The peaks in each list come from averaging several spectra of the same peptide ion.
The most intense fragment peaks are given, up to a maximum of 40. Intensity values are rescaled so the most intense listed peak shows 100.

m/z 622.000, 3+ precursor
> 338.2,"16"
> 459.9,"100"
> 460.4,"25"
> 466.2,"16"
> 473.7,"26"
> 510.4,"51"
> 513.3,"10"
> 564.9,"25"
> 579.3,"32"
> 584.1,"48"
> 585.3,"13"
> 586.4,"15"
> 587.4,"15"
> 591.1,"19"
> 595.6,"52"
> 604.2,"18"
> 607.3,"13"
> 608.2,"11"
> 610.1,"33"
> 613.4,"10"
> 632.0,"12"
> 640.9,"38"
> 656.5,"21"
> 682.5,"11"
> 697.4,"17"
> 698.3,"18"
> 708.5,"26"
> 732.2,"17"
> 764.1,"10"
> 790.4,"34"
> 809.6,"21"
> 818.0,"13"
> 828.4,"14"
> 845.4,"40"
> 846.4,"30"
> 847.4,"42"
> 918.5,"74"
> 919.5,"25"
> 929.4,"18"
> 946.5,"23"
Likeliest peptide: IDEILNFTPLEIQYR (0.99)
PTMs: none | Theoretical neutral mass: 1862.9778 Da | Protein match: Putative voltage-gated potassium channel subunit beta (SPCC965.06, O59826) | Location: 329-343
Ions assigned: 338.2 y2+, 459.9 y7++, 466.2 y3+, 473.7 b8++, 510.4 y8++, 513.3 b9-H2O++, 579.3 y4+, 584.1 y9++, 632.0 y10-H2O++, 640.9 y10++, 697.4 y11++, 698.3 b6+, 764.1 b13++, 809.6 y13-H2O++, 845.4 b7+ or b14++, 918.5 y7+, 919.5 y7+ isotope, 946.5 b8+

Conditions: Source species: Schizosaccharomyces pombe. Precursor fragmentation: CID. Fragment masses are of low resolution, good to about 0.5 m/z.